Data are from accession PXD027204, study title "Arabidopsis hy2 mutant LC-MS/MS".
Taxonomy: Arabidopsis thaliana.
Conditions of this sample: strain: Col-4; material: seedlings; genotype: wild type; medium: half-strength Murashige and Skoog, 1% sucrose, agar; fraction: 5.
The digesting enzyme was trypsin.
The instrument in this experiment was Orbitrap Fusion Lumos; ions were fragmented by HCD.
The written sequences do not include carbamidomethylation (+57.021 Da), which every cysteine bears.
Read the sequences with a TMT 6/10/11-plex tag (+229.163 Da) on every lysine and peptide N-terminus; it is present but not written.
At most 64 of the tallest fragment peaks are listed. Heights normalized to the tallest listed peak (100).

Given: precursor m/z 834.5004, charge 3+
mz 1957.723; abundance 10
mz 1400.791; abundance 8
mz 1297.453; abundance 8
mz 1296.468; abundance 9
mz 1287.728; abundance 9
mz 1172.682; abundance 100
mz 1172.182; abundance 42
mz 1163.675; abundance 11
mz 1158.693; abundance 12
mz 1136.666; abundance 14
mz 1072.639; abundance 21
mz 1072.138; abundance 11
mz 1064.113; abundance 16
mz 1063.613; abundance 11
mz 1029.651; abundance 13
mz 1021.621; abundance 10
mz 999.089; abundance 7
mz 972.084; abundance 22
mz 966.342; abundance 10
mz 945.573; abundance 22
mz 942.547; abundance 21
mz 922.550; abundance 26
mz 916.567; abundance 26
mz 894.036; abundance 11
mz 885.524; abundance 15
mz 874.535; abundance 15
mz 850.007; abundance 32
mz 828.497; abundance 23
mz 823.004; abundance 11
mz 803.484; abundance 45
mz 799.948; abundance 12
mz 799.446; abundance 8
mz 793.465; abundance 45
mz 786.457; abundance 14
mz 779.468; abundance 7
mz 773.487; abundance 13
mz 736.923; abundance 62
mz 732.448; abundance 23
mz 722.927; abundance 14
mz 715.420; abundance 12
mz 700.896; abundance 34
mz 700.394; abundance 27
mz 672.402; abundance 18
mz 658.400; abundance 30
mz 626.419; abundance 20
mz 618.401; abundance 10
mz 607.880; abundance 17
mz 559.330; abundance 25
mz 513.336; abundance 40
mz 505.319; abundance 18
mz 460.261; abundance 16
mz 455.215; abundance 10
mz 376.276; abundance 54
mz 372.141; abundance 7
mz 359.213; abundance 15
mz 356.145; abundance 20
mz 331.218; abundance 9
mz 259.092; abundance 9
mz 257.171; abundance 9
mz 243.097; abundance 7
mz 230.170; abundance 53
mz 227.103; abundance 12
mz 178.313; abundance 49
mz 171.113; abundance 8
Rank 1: ETVVGAAKEEIIANLEK
Assignment confidence: confident
Elemental formula: C103[13C]12H196N23[15N]3O34
Monoisotopic mass: 2500.4721 Da
Mass error: +2.9 ppm
Matched intensity: 59%
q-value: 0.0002
Protein's organism: Arabidopsis thaliana
Neutral mass: 2500.479 Da
Stretches of unproven order: none
Fragment annotation:
- b10²⁺, 736.92
- y1, 376.28
- tag ion, 230.17
- y5, 803.48
- b11²⁺, 793.47
- b12²⁺, 850.01
- b4, 658.40
- y13²⁺, 922.55
- y6, 916.57
- b3, 559.33
- y4, 732.45
- p-H2O³⁺, 828.50
- y14²⁺, 972.08
- b14²⁺, 942.55
- y16²⁺ isotope, 1072.64
- b9²⁺, 672.40
- y2, 505.32
- b8²⁺, 607.88
- b2, 460.26
- b16²⁺ isotope, 1064.11
- b13²⁺, 885.52
- b1, 359.21
- b6, 786.46
- y7, 1029.65
- b5, 715.42
- y8, 1158.69
- y16²⁺, 1072.14
- y10²⁺, 823.00
- y12²⁺, 894.04
- b16²⁺, 1063.61
- y3, 618.40
- y15²⁺, 1021.62
- internal EE, 259.09
- y9, 1287.73
- a1, 331.22
- b15²⁺, 999.09